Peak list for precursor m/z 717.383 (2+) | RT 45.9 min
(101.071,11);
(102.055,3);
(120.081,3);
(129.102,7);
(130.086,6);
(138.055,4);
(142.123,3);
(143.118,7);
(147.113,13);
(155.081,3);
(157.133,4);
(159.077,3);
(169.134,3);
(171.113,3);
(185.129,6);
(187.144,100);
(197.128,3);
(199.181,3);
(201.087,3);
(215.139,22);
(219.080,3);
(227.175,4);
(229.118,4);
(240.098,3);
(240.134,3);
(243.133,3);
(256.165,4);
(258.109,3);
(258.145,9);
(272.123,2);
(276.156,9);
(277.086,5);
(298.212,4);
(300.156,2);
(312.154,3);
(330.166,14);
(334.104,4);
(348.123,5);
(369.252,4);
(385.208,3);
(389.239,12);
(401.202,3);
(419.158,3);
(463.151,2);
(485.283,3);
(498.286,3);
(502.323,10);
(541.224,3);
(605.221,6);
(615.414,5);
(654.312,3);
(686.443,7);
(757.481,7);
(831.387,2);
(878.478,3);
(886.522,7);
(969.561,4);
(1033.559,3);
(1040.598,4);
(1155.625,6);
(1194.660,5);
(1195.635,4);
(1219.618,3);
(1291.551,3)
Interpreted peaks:
| m/z | ion |
|---|---|
| 187.144 | a2 |
| 215.139 | b2 |
| 330.166 | b3 |
| 147.113 | y1 |
| 389.239 | y3 |
| 502.323 | y4 |
| 276.156 | y2 |
| 258.145 | y2-H2O |
| 129.102 | y1-H2O |
| 757.481 | y7 |
| 886.522 | y8 |
| 686.443 | y6 |
| 185.129 | AL internal |
| 130.086 | y1-NH3 |
| 1155.625 | y11-CH4SO |
| 277.086 | M[Oxidation]E internal |
| 348.123 | AM[Oxidation]E internal |
| 969.561 | y9-CH4SO |
| 369.252 | AALL internal |
| 157.133 | AL-CO internal |
| 256.165 | AAL internal |
| 227.175 | LL internal |
| 1040.598 | y10-CH4SO |
| 334.104 | DAM[Oxidation] internal |
| 229.118 | LD internal |
| 298.212 | ALL internal |
| 201.087 | EA internal |
| 385.208 | EAAL internal |
| 219.080 | AM[Oxidation] internal |
| 1219.618 | y11 |
| 243.133 | LE internal |
| 419.158 | AM[Oxidation]EA internal |
| 401.202 | b4 |
| 102.055 | immonium E |
| 197.128 | b2-H2O |
| 1033.559 | y9 |
| 312.154 | b3-H2O |
| 199.181 | LL-CO internal |
| 463.151 | DAM[Oxidation]E internal |
| 272.123 | EAA internal |
| 300.156 | LDA internal |
Candidate sequences:
- TLDAM[Oxidation]EAALLLEK: very high
Calculated monoisotopic mass: 1432.7483 Da
Matched intensity: 78%
Precursor neutral mass: 1432.751 Da

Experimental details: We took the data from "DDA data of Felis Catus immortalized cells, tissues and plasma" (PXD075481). Organism of origin: Felis catus. Conditions of this sample: material: brain tissue; health: healthy. Cleaved with trypsin. Mass spectrometer Q Exactive HF, fragmentation HCD.